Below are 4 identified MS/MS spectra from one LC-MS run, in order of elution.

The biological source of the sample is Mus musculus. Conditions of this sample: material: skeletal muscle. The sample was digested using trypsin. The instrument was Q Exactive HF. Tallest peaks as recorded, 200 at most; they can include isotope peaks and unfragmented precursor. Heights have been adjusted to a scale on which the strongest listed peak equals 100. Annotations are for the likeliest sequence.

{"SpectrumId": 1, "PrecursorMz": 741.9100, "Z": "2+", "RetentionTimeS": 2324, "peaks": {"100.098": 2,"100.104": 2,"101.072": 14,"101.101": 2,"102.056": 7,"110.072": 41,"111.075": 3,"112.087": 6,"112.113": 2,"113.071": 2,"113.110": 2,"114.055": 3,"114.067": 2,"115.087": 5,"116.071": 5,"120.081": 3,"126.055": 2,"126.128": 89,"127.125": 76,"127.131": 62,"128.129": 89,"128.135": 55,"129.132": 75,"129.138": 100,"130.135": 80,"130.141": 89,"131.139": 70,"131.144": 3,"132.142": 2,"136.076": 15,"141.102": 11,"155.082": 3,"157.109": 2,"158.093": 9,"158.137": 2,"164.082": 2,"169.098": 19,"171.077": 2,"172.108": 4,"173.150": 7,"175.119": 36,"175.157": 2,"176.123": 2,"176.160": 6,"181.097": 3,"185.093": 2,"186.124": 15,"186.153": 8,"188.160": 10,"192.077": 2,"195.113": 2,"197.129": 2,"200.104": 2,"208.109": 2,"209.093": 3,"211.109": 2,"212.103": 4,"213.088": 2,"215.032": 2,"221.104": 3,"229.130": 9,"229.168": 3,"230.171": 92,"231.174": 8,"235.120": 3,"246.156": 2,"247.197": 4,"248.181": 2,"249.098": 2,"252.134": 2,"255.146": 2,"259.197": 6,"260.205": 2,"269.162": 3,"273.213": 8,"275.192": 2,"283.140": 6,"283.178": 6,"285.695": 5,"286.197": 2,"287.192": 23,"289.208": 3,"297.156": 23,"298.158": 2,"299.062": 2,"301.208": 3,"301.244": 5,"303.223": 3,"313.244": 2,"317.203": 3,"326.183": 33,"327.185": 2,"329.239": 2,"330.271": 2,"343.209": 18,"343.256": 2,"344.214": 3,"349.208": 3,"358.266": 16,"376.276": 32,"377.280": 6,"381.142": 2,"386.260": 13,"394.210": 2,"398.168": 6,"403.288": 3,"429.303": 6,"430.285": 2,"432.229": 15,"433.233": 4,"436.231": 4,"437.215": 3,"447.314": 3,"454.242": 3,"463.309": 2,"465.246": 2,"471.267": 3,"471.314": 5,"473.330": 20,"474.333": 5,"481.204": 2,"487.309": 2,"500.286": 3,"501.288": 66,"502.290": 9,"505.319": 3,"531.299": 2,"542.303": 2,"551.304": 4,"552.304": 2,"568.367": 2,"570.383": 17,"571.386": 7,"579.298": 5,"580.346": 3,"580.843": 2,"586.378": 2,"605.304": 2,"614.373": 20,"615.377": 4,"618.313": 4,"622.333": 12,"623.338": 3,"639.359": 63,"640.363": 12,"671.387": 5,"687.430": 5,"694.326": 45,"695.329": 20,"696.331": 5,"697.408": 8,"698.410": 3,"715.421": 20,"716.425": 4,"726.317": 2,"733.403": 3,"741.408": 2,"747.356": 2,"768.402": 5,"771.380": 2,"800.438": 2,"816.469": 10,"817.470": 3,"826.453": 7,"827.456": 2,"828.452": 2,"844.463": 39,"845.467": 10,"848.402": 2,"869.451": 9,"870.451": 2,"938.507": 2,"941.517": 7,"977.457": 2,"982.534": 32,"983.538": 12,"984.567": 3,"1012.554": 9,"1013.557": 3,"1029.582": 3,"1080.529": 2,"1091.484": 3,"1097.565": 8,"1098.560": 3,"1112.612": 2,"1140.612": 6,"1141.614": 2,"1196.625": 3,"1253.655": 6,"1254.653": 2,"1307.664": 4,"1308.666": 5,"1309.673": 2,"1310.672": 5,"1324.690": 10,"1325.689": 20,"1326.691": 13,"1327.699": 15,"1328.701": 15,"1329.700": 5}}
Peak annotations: y1 = 175.119 | y2 = 246.156 | y3 = 343.209 | y4 = 471.267 | y5 = 542.303 | y6 = 639.359 | y7 = 768.402 | y8 = 869.451 | y9 = 982.534 | y10 = 1097.565 | y11 = 1196.625 | b1 = 287.192 | b2 = 386.260 | b3 = 501.288 | b4 = 614.373 | b5 = 715.421 | b6 = 844.463 | b7 = 941.517 | b8 = 1012.554 | b9 = 1140.612 | y1-H2O = 157.109 | y1-NH3 = 158.093 | y2-NH3 = 229.130 | y3-NH3 = 326.183 | y4-NH3 = 454.242 | y6-NH3 = 622.333 | y10-NH3 = 1080.529 | b5-H2O = 697.408 | b6-H2O = 826.453 | a1 = 259.197 | a2 = 358.266 | a4 = 586.378 | a5 = 687.430 | a6 = 816.469 | a9 = 1112.612 | precursor-NH3²⁺ = 733.403 | int PA-CO = 141.102 | int PA = 169.098 | int AQ-CO = 172.108 | int AQ = 200.104 | int PAQ = 297.156 | int PAQP = 394.210 | int PAQPA = 465.246 | immonium Q = 101.072 | immonium E = 102.056 | immonium R-NH3 = 112.087 | cleaved tag = 230.171 | reporter = 126.128 | reporter = 127.125 | reporter = 127.131 | reporter = 128.129 | reporter = 128.135 | reporter = 129.132 | reporter = 129.138 | reporter = 130.135 | reporter = 130.141 | reporter = 131.139 | reporter = 131.144 | reporter isotope = 132.142 | y1 isotope = 176.123 | cleaved tag isotope = 231.174 | int PAQ isotope = 298.158 | y3-NH3 isotope = 327.185 | y3 isotope = 344.214 | b3 isotope = 502.290 | b4 isotope = 615.377 | y6-NH3 isotope = 623.338 | y6 isotope = 640.363 | b5-H2O isotope = 698.410 | b5 isotope = 716.425 | a6 isotope = 817.470 | b6-H2O isotope = 827.456 | b6 isotope = 845.467 | y8 isotope = 870.451 | y9 isotope = 983.538 | b8 isotope = 1013.557 | y10 isotope = 1098.560 | b9 isotope = 1141.614
Peptide: (tmt)-GVDLTEPAQPAR (confident)

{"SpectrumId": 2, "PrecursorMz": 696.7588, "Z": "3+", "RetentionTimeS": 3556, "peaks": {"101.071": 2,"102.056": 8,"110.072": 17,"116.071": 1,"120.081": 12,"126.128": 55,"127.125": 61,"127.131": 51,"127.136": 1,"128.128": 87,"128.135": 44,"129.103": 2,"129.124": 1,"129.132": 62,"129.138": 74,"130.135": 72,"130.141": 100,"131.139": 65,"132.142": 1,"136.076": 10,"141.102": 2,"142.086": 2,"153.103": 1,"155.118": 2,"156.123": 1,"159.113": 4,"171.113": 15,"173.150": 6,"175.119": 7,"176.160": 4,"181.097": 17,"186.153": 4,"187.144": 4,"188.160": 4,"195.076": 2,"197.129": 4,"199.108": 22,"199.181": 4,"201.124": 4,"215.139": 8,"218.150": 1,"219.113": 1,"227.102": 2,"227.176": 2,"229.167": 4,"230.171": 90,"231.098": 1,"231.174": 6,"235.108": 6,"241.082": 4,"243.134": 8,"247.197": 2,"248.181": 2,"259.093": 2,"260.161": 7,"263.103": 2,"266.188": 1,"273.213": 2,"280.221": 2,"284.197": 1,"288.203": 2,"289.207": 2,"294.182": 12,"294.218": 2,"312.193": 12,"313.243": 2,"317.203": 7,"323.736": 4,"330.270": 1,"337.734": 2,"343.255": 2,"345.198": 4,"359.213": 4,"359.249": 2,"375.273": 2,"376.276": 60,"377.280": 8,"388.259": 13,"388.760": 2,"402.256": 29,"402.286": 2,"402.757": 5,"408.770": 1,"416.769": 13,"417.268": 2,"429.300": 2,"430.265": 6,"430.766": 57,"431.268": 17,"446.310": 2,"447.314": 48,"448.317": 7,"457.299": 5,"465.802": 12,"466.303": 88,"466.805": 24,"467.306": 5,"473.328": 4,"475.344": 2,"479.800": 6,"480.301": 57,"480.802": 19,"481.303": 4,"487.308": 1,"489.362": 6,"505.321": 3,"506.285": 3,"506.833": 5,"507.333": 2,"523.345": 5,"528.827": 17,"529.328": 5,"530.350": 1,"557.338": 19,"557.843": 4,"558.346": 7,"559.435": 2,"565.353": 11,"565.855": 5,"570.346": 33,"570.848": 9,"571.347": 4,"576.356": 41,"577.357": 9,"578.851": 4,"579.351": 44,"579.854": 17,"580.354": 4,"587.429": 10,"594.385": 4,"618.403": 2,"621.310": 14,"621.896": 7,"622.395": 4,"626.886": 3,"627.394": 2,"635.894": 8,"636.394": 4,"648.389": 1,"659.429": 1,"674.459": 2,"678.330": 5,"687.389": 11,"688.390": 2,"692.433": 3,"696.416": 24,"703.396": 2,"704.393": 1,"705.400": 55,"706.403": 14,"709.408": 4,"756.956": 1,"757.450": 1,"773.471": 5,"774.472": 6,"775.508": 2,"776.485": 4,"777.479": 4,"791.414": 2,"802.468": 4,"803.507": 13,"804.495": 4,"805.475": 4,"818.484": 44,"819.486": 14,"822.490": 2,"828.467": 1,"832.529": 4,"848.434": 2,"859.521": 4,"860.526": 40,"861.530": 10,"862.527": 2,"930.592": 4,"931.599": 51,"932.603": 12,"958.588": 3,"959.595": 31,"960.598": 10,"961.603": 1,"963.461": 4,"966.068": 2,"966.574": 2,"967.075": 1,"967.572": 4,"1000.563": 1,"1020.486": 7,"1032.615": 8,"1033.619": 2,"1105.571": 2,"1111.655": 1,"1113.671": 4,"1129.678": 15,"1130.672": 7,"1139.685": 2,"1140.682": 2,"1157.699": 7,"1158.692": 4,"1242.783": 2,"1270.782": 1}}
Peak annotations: y1 = 376.276 | y2 = 447.314 | y3 = 576.356 | y4 = 705.400 | y5 = 818.484 | y7 = 1032.615 | y8 = 1129.678 | b1 = 587.429 | b1²⁺ = 294.218 | b2 = 674.459 | b2²⁺ = 337.734 | b3 = 803.507 | b3²⁺ = 402.256 | b4 = 860.526 | b4²⁺ = 430.766 | b5 = 959.595 | b5²⁺ = 480.301 | b6²⁺ = 528.827 | b7 = 1157.699 | b7²⁺ = 579.351 | b8 = 1270.782 | b8²⁺ = 635.894 | b9²⁺ = 692.433 | b10²⁺ = 756.956 | y1-NH3 = 359.249 | y2-H2O = 429.300 | y3-H2O = 558.346 | y4-H2O = 687.389 | y8-H2O = 1111.655 | b7-H2O = 1139.685 | b7-H2O²⁺ = 570.346 | b8-H2O²⁺ = 626.886 | a1 = 559.435 | a3 = 775.508 | a4 = 832.529 | a5 = 931.599 | a8 = 1242.783 | int PT-CO = 171.113 | int PT-H2O = 181.097 | int TI-CO = 187.144 | int VP = 197.129 | int PT = 199.108 | int IL-CO = 199.181 | int TI = 215.139 | int IL = 227.176 | int EE-CO = 231.098 | int EE-H2O = 241.082 | int LE = 243.134 | int EE = 259.093 | int PTI-H2O = 294.182 | int PTI = 312.193 | immonium E = 102.056 | cleaved tag = 230.171 | reporter = 126.128 | reporter = 127.125 | reporter = 127.131 | reporter = 127.136 | reporter = 128.128 | reporter = 128.135 | reporter = 129.132 | reporter = 129.138 | reporter = 130.135 | reporter = 130.141 | reporter = 131.139 | reporter isotope = 132.142 | cleaved tag isotope = 231.174 | y1 isotope = 377.280 | b3²⁺ isotope = 402.757 | b4²⁺ isotope = 431.268 | y2 isotope = 448.317 | b5²⁺ isotope = 480.802 | b5²⁺ 2nd isotope = 481.303 | b6²⁺ isotope = 529.328 | b7-H2O²⁺ isotope = 570.848 | b7-H2O²⁺ 2nd isotope = 571.347 | y3 isotope = 577.357 | b7²⁺ isotope = 579.854 | b7²⁺ 2nd isotope = 580.354 | b8²⁺ isotope = 636.394 | y4-H2O isotope = 688.390 | y4 isotope = 706.403 | y5 isotope = 819.486 | b4 isotope = 861.530 | b4 2nd isotope = 862.527 | a5 isotope = 932.603 | b5 isotope = 960.598 | b5 2nd isotope = 961.603 | y7 isotope = 1033.619 | b7-H2O isotope = 1140.682
Peptide: (tmt)-K(tmt)SEGVPTILEEAK(tmt) (confident)

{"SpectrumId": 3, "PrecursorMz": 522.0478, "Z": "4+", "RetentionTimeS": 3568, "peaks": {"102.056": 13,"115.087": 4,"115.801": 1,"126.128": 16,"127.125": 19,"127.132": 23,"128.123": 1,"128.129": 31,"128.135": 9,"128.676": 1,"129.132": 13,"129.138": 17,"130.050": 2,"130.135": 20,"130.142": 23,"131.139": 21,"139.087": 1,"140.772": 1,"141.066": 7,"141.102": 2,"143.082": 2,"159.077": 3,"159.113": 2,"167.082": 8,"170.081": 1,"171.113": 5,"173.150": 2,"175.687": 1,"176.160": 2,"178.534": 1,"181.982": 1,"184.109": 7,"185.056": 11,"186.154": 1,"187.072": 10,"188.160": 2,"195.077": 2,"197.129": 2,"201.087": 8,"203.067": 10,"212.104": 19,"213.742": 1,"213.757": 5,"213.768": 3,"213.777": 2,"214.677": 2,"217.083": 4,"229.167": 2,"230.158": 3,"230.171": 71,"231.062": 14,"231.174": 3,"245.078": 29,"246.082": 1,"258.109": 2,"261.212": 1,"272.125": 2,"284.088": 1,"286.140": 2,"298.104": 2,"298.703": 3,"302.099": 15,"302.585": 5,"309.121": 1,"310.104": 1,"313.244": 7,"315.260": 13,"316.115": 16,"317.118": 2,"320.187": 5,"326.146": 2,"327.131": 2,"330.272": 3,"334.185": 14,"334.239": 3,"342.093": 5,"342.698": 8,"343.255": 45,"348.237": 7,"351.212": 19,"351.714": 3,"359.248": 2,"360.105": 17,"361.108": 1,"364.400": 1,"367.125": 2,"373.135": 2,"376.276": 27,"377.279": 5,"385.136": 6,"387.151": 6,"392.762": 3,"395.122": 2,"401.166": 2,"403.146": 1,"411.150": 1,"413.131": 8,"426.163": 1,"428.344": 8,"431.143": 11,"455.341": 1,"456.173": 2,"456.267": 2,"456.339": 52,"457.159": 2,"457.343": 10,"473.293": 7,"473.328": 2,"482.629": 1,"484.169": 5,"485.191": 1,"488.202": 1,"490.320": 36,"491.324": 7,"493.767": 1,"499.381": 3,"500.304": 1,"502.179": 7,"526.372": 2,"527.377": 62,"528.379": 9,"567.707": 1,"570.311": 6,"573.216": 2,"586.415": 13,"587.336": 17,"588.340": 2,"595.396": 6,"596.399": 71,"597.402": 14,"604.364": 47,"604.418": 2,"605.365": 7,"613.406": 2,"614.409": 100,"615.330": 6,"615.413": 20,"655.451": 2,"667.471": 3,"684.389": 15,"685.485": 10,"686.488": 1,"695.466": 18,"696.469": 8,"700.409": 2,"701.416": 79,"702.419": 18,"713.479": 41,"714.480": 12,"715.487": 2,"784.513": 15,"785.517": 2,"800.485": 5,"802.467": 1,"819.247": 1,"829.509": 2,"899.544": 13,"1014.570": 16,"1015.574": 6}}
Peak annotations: y1 = 376.276 | y2 = 490.320 | y3 = 604.364 | y4 = 701.416 | y4²⁺ = 351.212 | y5 = 800.485 | b1 = 343.255 | b2 = 456.339 | b3 = 527.377 | b4 = 614.409 | b5 = 713.479 | b6 = 784.513 | b7 = 899.544 | b8 = 1014.570 | y1-NH3 = 359.248 | y2-NH3 = 473.293 | y3-NH3 = 587.336 | y4-NH3 = 684.389 | y4-NH3²⁺ = 342.698 | b4-H2O = 596.399 | b5-H2O = 695.466 | a1 = 315.260 | a2 = 428.344 | a3 = 499.381 | a4 = 586.415 | a5 = 685.485 | int AA-CO = 115.087 | int AS-H2O = 141.066 | int AA = 143.082 | int AS = 159.077 | int VA = 171.113 | int PN-CO = 184.109 | int AD = 187.072 | int VP = 197.129 | int EA = 201.087 | int DD-CO = 203.067 | int PN = 212.104 | int DE-CO = 217.083 | int DD = 231.062 | int DE = 245.078 | int EAA = 272.125 | int VAD = 286.140 | int DEA-H2O = 298.104 | int ADD = 302.099 | int DEA = 316.115 | int PNN = 326.146 | int DDE-H2O = 342.093 | int DDE = 360.105 | int DEAA = 387.151 | int VADD = 401.166 | int ADDE = 431.143 | immonium E = 102.056 | cleaved tag = 230.171 | reporter = 126.128 | reporter = 127.125 | reporter = 127.132 | reporter = 128.123 | reporter = 128.129 | reporter = 128.135 | reporter = 129.132 | reporter = 129.138 | reporter = 130.135 | reporter = 130.142 | reporter = 131.139 | cleaved tag isotope = 231.174 | int DE isotope = 246.082 | int DEA isotope = 317.118 | y4²⁺ isotope = 351.714 | int DDE isotope = 361.108 | y1 isotope = 377.279 | b2 isotope = 457.343 | y2 isotope = 491.324 | b3 isotope = 528.379 | y3-NH3 isotope = 588.340 | b4-H2O isotope = 597.402 | y3 isotope = 605.365 | b4 isotope = 615.413 | a5 isotope = 686.488 | b5-H2O isotope = 696.469 | y4 isotope = 702.419 | b5 isotope = 714.480 | b5 2nd isotope = 715.487 | b6 isotope = 785.517 | b8 isotope = 1015.574
Peptide: (tmt)-LIASVADDEAAVPNNK(tmt) (confident)

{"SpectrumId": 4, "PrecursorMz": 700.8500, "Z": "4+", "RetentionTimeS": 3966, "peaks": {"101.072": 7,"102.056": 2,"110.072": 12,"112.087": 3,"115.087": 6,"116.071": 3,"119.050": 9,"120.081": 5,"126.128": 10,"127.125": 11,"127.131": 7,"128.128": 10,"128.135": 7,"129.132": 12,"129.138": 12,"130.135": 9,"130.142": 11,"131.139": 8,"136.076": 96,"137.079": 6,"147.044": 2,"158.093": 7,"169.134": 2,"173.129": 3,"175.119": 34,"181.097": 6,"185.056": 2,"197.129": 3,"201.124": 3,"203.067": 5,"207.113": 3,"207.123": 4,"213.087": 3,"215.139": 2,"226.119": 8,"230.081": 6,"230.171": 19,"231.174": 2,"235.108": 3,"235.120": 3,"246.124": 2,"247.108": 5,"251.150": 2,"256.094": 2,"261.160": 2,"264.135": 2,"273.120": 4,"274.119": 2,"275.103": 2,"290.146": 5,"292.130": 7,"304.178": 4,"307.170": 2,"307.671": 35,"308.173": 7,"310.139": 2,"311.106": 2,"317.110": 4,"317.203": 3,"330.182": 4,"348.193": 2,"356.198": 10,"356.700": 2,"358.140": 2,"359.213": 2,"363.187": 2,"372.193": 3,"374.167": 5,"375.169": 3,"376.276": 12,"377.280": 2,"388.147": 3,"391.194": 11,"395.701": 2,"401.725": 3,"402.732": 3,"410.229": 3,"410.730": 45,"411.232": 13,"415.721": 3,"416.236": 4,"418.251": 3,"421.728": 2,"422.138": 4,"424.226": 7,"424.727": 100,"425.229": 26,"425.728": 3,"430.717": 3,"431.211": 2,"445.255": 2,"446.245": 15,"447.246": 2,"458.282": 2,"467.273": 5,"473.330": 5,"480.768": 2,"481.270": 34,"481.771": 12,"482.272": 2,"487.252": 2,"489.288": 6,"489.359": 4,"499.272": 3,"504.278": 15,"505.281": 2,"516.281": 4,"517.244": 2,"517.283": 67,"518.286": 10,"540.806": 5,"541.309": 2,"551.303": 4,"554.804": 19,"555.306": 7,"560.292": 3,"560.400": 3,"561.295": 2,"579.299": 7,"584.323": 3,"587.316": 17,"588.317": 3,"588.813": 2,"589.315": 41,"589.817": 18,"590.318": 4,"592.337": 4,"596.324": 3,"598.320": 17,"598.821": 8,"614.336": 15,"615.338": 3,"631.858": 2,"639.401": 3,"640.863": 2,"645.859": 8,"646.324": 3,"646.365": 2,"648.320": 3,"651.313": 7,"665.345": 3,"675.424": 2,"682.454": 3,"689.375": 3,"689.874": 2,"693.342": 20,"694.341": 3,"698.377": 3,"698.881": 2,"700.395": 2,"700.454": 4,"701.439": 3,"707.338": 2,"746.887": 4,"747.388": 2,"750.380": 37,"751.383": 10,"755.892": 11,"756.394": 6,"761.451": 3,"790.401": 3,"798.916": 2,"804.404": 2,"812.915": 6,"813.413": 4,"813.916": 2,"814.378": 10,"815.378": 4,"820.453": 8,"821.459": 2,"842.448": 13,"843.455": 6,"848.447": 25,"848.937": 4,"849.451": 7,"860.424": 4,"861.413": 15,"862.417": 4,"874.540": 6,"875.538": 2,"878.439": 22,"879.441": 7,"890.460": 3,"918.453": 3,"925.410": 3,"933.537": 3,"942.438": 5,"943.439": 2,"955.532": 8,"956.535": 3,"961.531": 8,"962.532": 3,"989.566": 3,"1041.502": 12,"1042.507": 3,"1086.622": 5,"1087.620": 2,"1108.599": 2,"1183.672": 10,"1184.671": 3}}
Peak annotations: y1 = 175.119 | y2 = 290.146 | y3 = 391.194 | y4 = 504.278 | y5 = 651.313 | y6 = 814.378 | y7 = 942.438 | b1 = 317.203 | b2 = 446.245 | b3 = 517.283 | b4 = 614.336 | b6 = 848.447 | b6²⁺ = 424.727 | b7 = 961.531 | b7²⁺ = 481.270 | b8 = 1108.599 | b8²⁺ = 554.804 | b9²⁺ = 598.320 | b11²⁺ = 698.377 | b12²⁺ = 755.892 | b13²⁺ = 812.915 | y1-NH3 = 158.093 | y2-NH3 = 273.120 | y3-NH3 = 374.167 | y4-NH3 = 487.252 | y5-CH4SO = 587.316 | y6-CH4SO = 750.380 | y7-CH4SO = 878.439 | y7-NH3 = 925.410 | y8-CH4SO = 1041.502 | b3-H2O = 499.272 | b4-H2O = 596.324 | b6-H2O²⁺ = 415.721 | b9-H2O²⁺ = 589.315 | b10-H2O²⁺ = 645.859 | b11-H2O²⁺ = 689.375 | b12-H2O²⁺ = 746.887 | b13-NH3²⁺ = 804.404 | a2 = 418.251 | a3 = 489.288 | a6 = 820.453 | a7 = 933.537 | int SI-CO = 173.129 | int SD-H2O = 185.056 | int LT-H2O = 197.129 | int SI = 201.124 | int SD = 203.067 | int FS-CO = 207.113 | int PH-CO = 207.123 | int LT = 215.139 | int FS = 235.108 | int PH = 235.120 | int HI = 251.150 | int IF = 261.160 | int YQ-CO = 264.135 | int YQ = 292.130 | int YM(ox) = 311.106 | int SDN = 317.110 | int IFS-H2O = 330.182 | int IFS = 348.193 | int SDNA = 388.147 | int PPHI = 445.255 | immonium Q = 101.072 | immonium E = 102.056 | immonium H = 110.072 | immonium R-NH3 = 112.087 | immonium F = 120.081 | immonium Y = 136.076 | cleaved tag = 230.171 | reporter = 126.128 | reporter = 127.125 | reporter = 127.131 | reporter = 128.128 | reporter = 128.135 | reporter = 129.132 | reporter = 129.138 | reporter = 130.135 | reporter = 130.142 | reporter = 131.139 | immonium Y isotope = 137.079 | cleaved tag isotope = 231.174 | y3-NH3 isotope = 375.169 | b6²⁺ isotope = 425.229 | b6²⁺ 2nd isotope = 425.728 | b2 isotope = 447.246 | b7²⁺ isotope = 481.771 | b7²⁺ 2nd isotope = 482.272 | y4 isotope = 505.281 | b3 isotope = 518.286 | b8²⁺ isotope = 555.306 | y5-CH4SO isotope = 588.317 | b9-H2O²⁺ isotope = 589.817 | b9-H2O²⁺ 2nd isotope = 590.318 | b9²⁺ isotope = 598.821 | b4 isotope = 615.338 | b10-H2O²⁺ isotope = 646.365 | b11-H2O²⁺ isotope = 689.874 | b11²⁺ isotope = 698.881 | b12-H2O²⁺ isotope = 747.388 | y6-CH4SO isotope = 751.383 | b12²⁺ isotope = 756.394 | b13²⁺ isotope = 813.413 | b13²⁺ 2nd isotope = 813.916 | y6 isotope = 815.378 | a6 isotope = 821.459 | b6 isotope = 849.451 | y7-CH4SO isotope = 879.441 | y7 isotope = 943.439 | b7 isotope = 962.532 | y8-CH4SO isotope = 1042.507
Peptide: (tmt)-SEAPPHIFSISDNAYQYM(ox)LTDR (fairly confident)
Another precursor seems to contribute: (tmt)-EGYNPQPPDLSVVTLSR/3 at m/z 701.05, with b2 = 416.236 | b3 = 579.299 | b4 = 693.342 | y7 = 761.451 | y8 = 874.540 | b6 = 918.453 | y9 = 989.566 | y10 = 1086.622 | y11 = 1183.672